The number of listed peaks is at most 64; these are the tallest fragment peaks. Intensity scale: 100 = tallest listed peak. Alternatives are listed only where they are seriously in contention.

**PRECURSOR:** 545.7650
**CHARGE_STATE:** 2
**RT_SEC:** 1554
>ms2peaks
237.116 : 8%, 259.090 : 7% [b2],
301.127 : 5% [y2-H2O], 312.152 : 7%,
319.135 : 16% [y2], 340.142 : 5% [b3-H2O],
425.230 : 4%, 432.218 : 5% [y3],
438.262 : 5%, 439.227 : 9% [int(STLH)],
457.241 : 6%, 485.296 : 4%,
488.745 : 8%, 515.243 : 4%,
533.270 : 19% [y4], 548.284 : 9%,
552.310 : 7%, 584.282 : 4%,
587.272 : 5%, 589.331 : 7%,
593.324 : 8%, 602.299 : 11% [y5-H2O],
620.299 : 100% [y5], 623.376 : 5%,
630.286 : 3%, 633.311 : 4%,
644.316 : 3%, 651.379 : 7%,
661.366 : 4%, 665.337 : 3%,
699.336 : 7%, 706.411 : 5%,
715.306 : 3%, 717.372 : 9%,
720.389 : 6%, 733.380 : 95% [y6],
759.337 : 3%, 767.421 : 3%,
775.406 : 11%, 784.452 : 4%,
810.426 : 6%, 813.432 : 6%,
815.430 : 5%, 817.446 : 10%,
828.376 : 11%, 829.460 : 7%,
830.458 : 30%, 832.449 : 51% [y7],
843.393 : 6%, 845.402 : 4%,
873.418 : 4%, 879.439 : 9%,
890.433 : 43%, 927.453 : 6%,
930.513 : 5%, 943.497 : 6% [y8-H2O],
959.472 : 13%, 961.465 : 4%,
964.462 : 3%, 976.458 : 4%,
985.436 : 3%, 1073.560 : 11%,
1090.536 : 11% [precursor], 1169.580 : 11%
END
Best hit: EEVISTLHY (90%)
Modified residues: none
Elemental formula: C49H75N11O17
Theoretical neutral mass: 1089.5342 Da
Precursor error: -17.2 ppm
Share of listed intensity explained: 48%
Cleavages seen: 6 of 8
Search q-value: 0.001
Source protein: DCC-interacting protein 13-beta (APPL2, Q8NEU8)
Position in protein: 80-88
Neutral mass: 1089.515 Da
Order taken from the database: H8-Y9

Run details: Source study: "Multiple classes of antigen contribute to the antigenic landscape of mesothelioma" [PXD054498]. Taxon: Homo sapiens. Prep note: protease digestion skipped. Analysis was carried out on Bruker Daltonics timsTOF series.